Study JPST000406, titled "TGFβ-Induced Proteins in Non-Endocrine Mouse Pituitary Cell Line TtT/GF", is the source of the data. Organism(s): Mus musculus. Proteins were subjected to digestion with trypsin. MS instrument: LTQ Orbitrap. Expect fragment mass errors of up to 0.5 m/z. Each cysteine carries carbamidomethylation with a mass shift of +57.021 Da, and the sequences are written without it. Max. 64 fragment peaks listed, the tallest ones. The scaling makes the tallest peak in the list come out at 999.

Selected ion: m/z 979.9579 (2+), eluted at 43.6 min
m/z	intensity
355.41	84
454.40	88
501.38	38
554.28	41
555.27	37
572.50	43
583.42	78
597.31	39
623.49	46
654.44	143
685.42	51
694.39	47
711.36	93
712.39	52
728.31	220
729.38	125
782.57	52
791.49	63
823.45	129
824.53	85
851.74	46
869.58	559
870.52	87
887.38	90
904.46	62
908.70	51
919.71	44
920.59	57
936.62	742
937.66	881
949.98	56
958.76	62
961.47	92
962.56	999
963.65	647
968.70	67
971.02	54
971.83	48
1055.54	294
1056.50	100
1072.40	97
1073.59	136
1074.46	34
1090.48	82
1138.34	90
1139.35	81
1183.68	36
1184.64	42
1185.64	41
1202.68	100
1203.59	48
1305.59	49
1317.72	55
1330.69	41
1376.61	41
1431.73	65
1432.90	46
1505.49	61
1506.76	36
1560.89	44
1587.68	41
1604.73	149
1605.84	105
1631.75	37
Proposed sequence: AANAAENDFSVSQAEVSSR[Label:13C(6)]
Certainty: firm, 99%
Not ruled out: none close
Modifications: a heavy SILAC label on R19
Molecular formula: C73[13C]6H125N25O33
Calculated mass: 1957.9073 Da
Mass error: -3.1 ppm
Bonds covered: 13 of 18
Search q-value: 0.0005
Observed mass: 1957.901 Da
Ions assigned: 355.41 y3 | 454.40 y4 | 583.42 y5 | 654.44 y6 | 782.57 y7 | 869.58 y8 | 870.52 y8 13C | 887.38 b9-NH3 | 904.46 b9 | 968.70 y9 | 971.02 prec-H2O^2 | 1055.54 y10 | 1056.50 y10 13C | 1072.40 b11-H2O | 1073.59 b11-NH3 | 1074.46 b11-NH3 13C | 1090.48 b11 | 1184.64 y11-H2O | 1202.68 y11 | 1203.59 y11 13C | 1305.59 b13 | 1317.72 y12 | 1376.61 b14 | 1431.73 y13 | 1432.90 y13 13C | 1560.89 y14 | 1587.68 b16-NH3 | 1604.73 b16 | 1605.84 b16 13C | 1631.75 y15